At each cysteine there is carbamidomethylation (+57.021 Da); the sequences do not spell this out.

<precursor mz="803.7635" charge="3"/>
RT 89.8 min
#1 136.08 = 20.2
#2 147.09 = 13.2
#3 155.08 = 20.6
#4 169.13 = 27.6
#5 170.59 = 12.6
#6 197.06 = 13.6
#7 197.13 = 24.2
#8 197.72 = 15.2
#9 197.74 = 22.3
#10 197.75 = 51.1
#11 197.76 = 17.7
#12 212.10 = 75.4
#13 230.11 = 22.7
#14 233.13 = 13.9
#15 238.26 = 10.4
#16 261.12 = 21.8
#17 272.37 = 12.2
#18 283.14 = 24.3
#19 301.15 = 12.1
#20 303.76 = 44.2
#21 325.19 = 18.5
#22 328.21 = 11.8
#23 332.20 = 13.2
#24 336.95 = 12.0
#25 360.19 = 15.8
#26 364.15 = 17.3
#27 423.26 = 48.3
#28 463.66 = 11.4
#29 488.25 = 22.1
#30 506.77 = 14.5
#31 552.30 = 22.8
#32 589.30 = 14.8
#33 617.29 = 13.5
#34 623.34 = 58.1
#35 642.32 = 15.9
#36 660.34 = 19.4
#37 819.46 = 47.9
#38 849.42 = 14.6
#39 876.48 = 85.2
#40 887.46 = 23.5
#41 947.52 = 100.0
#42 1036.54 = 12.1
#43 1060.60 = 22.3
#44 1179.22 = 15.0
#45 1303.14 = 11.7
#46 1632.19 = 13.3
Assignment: AGTAPYVQVFDSLLAGPVAEYLK
How sure: confident
Mods: none | Formula: C113H173N25O33 | Theoretical neutral mass: 2408.2628 Da | Share of listed intensity explained: 68% | Cleavages seen: 11 of 22 | Species: Equus caballus | Neutral mass: 2408.269 Da | Residues whose order the peaks leave open: A1-T3, P5-V7, Q8-V9, F10-L13, P17-V18, Y21-K23
Peak assignments:
423.26	y3+
552.30	y4+
623.34	y5+
819.46	y7+
876.48	y8+
947.52	y9+
1060.60	y10+
230.11	b3+
301.15	b4+
660.34	b7+
887.46	b9+
212.10	b3-H2O+
283.14	b4-H2O+
642.32	b7-H2O+
155.08	int(GP)
169.13	int(PV-CO)
197.13	int(PV)
233.13	int(PY-CO)
261.12	int(PY)
325.19	int(AGPV)
360.19	int(PYV)
364.15	int(AEY)
488.25	int(PYVQ)
136.08	imm. Y

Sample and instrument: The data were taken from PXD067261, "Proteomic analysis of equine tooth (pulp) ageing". Derived from Equus caballus. Sample conditions: material: dental pulp of cheek tooth; extract: guanidine hydrochloride extract. The enzyme used for digestion was trypsin. Mass spectrometer used: Q Exactive HF.